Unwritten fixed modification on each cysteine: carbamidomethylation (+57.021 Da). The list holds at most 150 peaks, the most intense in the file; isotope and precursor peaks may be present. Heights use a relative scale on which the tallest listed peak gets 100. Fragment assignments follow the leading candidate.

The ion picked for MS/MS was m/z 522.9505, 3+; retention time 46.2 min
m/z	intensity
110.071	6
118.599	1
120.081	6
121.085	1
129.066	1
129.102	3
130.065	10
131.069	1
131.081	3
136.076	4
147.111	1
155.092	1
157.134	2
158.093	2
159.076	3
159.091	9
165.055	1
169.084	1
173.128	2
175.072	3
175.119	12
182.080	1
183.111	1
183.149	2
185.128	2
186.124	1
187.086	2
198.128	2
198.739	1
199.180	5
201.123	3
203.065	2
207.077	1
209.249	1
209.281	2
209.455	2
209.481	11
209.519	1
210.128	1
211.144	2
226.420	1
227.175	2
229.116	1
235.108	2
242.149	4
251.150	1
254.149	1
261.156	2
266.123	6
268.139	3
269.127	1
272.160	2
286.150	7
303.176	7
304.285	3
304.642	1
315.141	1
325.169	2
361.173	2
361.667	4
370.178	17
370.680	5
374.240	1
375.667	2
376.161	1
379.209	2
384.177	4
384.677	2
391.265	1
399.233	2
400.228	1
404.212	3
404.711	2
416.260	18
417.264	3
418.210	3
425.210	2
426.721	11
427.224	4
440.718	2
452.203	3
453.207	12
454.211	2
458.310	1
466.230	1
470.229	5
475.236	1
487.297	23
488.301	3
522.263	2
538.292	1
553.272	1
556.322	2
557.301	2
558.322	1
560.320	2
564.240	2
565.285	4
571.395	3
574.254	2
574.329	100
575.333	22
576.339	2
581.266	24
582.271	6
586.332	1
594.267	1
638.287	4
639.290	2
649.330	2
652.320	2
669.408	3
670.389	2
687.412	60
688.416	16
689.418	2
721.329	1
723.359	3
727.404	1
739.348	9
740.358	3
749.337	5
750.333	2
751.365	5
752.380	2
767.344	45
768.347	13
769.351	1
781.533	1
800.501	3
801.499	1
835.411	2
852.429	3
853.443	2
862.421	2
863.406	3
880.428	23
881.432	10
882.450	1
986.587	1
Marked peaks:
ion	m/z
imm H	110.071
int. SA-CO	131.081
int. AL-CO	157.134
y1-NH3+	158.093
int. SA	159.076
imm W	159.091
int. SI-CO	173.128
a2+	175.072
y1+	175.119
int. SI-H2O	183.111
int. AL	185.128
int. II-CO	199.180
int. SI	201.123
b2+	203.065
int. II	227.175
int. LQ	242.149
int. IH	251.150
int. ISA-H2O	254.149
int. HQ	266.123
int. ISA	272.160
y2-NH3+	286.150
y2+	303.176
int. QW	315.141
b6-NH3++	375.667
int. IHQ	379.209
b6++	384.177
b6++ isotope	384.677
y3-NH3+	399.233
y3+	416.260
y3+ isotope	417.264
a4+	425.210
b7++	440.718
int. HQW	452.203
b4+	453.207
b4+ isotope	454.211
y4+	487.297
y4+ isotope	488.301
a5+	553.272
y5-H2O+	556.322
y5-NH3+	557.301
b5-NH3+	564.240
int. IHQW	565.285
y5+	574.329
y5+ isotope	575.333
y5+ 2nd isotope	576.339
b5+	581.266
b5+ isotope	582.271
y6-H2O+	669.408
y6-NH3+	670.389
y6+	687.412
y6+ isotope	688.416
y6+ 2nd isotope	689.418
a6+	739.348
a6+ isotope	740.358
b6-H2O+	749.337
b6-H2O+ isotope	750.333
b6+	767.344
b6+ isotope	768.347
b6+ 2nd isotope	769.351
y7+	800.501
y7+ isotope	801.499
a7+	852.429
b7-H2O+	862.421
b7-NH3+	863.406
b7+	880.428
b7+ isotope	881.432
Top candidate: DSIHQWIISALQR - near certain
Mods: none; Elemental formula: C70H111N21O20; Calculated mass: 1565.8314 Da; Taxon: Toxoplasma gondii; Order not shown by the fragments: D1-S2, I3-H4

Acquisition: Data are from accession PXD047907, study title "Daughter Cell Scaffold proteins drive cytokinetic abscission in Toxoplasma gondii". Source organism: Toxoplasma gondii GT1. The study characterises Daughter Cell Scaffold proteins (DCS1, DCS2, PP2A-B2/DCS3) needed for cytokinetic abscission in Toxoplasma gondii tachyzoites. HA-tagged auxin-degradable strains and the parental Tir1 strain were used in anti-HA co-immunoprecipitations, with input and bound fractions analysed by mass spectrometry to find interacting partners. The sample: material: tachyzoites. The proteins were cleaved with trypsin. Acquisition was done on Q Exactive.